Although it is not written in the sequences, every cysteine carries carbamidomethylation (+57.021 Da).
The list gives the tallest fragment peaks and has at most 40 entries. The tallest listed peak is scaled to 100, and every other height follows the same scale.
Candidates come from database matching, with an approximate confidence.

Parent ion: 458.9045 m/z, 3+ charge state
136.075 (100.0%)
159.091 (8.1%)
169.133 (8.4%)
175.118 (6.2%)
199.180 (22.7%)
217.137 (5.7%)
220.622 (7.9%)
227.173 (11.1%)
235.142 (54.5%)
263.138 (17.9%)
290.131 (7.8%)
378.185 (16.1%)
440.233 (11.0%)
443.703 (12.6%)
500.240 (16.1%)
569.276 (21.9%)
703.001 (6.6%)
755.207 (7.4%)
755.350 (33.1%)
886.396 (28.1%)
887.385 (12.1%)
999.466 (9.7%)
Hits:
  YVILMWEHAGR - 99%
Chemical formula: C64H95N17O15S; Monoisotopic mass: 1373.6914 Da; Cleavages seen: 7 of 10; Stretches of unproven order: Y1-V2, H8-G10
Assignments:
175.12 → y1
440.23 → y4
220.62 → y4^2+
569.28 → y5
755.35 → y6
378.19 → y6^2+
886.40 → y7
443.70 → y7^2+
999.47 → y8
500.24 → y8^2+
263.14 → b2
235.14 → a2
199.18 → int. IL-28
227.17 → int. IL
136.08 → immonium Y
159.09 → immonium W

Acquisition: Species sampled: Caenorhabditis elegans. Experimental condition: material: embryos; treatment: heat stress (26 °C); extract: GFP-Trap immunoprecipitation. Digestion was done with trypsin. Spectra were acquired by HCD fragmentation; the instrument was Orbitrap Exploris 480.